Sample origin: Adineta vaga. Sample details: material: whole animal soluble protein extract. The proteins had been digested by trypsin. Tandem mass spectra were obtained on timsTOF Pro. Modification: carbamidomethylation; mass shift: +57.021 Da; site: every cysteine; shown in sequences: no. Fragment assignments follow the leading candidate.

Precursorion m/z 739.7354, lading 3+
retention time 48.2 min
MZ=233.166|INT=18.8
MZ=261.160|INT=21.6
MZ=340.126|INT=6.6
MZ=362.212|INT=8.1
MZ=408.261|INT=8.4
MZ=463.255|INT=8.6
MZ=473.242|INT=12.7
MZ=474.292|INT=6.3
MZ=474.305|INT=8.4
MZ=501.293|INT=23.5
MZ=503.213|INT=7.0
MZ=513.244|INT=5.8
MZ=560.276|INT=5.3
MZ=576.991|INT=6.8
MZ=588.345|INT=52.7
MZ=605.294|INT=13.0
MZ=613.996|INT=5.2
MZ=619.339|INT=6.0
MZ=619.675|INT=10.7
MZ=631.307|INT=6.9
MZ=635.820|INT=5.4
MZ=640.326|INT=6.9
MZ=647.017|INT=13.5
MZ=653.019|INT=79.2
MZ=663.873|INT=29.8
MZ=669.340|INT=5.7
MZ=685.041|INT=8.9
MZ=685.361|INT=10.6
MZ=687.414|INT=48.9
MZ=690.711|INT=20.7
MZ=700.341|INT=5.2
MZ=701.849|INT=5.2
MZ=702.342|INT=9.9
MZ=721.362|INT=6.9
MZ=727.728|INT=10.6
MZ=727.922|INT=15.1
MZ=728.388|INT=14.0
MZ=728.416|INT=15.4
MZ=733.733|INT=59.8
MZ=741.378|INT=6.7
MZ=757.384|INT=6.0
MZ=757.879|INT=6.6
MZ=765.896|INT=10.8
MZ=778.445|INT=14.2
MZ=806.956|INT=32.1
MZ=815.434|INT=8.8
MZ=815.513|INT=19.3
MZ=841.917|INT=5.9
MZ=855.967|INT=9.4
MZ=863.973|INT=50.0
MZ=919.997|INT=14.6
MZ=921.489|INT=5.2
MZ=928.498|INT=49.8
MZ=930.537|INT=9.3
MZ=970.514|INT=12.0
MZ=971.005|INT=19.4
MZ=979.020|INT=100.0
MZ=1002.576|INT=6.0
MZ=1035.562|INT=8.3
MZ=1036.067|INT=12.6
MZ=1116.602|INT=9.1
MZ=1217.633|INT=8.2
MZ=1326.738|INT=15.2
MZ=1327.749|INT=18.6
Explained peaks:
y4	474.305
y5	588.345
y6	687.414
y7	815.513
y7^2+	408.261
y8	930.537
y9^2+	501.293
y10	1116.602
y12	1326.738
y12^2+	663.873
y13^2+	727.922
y14^2+	778.445
y15^2+	806.956
y16^2+	863.973
y17^2+	928.498
y17^3+	619.339
y18^2+	979.020
y18^3+	653.019
y19^2+	1035.562
y19^3+	690.711
b2	261.160
b3	362.212
b5	605.294
b13^2+	701.849
b14^2+	765.896
b15^2+	815.434
y17-NH3^2+	919.997
b4-H2O	473.242
b9-H2O	970.514
b12-NH3^2+	635.820
b14-NH3^2+	757.384
a2	233.166
p-H2O^3+	733.733
int. PLDADK	640.326
y17^3+ M+1	619.675
b14-NH3^2+ M+1	757.879
y19^2+ M+1	1036.067
y12 M+1	1327.749
Top hit: FLTENGTKPLDADKVNSIVR (confidence 0.99)
Modifications: none | Chemical formula: C97H161N27O32 | Error: +1.9 ppm | Share of listed intensity explained: 79% | Observed mass: 2216.184 Da